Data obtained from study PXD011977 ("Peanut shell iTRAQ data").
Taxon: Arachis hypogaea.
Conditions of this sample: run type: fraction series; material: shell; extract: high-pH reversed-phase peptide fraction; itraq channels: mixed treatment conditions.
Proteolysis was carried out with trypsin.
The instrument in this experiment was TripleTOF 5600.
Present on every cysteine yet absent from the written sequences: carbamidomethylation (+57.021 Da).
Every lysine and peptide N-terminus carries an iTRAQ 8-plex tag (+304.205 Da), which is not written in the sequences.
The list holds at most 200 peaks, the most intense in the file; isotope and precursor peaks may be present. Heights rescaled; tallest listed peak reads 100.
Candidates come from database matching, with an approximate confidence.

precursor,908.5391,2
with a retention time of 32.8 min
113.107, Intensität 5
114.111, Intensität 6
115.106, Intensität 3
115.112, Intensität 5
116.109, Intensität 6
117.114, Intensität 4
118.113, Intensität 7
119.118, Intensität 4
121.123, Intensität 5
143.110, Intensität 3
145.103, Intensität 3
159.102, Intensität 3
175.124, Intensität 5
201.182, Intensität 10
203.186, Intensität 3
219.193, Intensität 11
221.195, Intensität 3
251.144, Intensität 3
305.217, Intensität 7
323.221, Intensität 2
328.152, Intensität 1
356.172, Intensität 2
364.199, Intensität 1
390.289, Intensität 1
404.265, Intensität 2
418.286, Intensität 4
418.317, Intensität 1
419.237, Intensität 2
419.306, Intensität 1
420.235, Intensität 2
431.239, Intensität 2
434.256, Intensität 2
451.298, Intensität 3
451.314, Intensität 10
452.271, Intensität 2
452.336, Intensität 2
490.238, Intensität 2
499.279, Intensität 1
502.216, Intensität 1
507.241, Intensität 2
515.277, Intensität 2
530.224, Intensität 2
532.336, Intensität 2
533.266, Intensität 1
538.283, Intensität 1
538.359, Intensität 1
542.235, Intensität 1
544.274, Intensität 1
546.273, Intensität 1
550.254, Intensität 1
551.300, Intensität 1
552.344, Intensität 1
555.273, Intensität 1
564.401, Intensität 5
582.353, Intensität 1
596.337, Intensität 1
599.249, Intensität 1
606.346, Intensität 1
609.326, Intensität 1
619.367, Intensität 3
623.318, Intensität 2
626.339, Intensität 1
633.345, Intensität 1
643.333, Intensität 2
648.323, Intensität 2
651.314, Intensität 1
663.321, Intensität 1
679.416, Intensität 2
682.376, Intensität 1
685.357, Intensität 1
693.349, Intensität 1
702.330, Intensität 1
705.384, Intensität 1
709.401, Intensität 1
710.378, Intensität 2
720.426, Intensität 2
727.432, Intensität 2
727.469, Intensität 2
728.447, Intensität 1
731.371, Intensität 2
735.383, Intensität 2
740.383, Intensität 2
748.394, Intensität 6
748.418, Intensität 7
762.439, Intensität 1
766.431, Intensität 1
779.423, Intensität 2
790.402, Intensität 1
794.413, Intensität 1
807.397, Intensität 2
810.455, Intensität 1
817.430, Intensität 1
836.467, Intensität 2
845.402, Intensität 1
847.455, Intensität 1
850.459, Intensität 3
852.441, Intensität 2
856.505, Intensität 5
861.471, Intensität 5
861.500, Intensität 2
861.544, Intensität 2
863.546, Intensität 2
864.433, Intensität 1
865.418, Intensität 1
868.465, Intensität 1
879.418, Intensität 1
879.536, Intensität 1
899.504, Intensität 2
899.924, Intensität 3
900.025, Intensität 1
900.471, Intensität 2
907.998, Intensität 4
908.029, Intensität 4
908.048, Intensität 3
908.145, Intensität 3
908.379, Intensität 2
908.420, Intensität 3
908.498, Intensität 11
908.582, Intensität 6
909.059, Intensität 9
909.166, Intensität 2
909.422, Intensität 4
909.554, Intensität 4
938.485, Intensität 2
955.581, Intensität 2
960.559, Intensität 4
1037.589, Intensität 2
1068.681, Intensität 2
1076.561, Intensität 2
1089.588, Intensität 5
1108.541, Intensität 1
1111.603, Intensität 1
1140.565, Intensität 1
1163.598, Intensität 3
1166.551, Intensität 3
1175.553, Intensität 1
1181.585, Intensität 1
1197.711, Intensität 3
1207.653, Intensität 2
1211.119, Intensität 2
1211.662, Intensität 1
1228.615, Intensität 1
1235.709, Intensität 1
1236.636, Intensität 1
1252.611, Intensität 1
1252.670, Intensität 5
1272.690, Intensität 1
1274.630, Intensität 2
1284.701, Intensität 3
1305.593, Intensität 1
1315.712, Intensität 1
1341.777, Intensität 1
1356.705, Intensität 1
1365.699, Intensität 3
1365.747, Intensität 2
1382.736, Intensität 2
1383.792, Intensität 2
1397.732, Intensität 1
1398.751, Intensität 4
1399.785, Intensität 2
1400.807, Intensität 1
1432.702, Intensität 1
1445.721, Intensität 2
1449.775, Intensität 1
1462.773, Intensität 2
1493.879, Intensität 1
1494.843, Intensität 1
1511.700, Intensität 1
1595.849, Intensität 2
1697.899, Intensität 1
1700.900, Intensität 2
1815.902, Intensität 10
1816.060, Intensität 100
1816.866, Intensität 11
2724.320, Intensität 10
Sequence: LGGSEIVEYLK
Estimated confidence: 99%
Modifications: only the fixed ones
Monoisotopic mass: 1815.0603 Da
Intensity explained: 37%
Bond coverage: 10 of 10
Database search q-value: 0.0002
Observed mass: 1815.064 Da
Residues the ladder does not order: none
Labelled peaks: 113.107 -> reporter; 114.111 -> reporter; 115.106 -> reporter; 115.112 -> reporter; 116.109 -> reporter; 117.114 -> reporter; 118.113 -> reporter; 119.118 -> reporter; 451.314 -> y(1); 532.336 -> b(3); 564.401 -> y(2); 619.367 -> b(4); 727.469 -> y(3); 748.418 -> b(5); 856.505 -> y(4); 861.500 -> b(6); 900.025 -> precursor-NH3++; 955.581 -> y(5); 960.559 -> b(7); 1068.681 -> y(6); 1089.588 -> b(8); 1197.711 -> y(7); 1252.670 -> b(9); 1341.777 -> y(9); 1365.747 -> b(10); 1398.751 -> y(10); 1816.060 -> precursor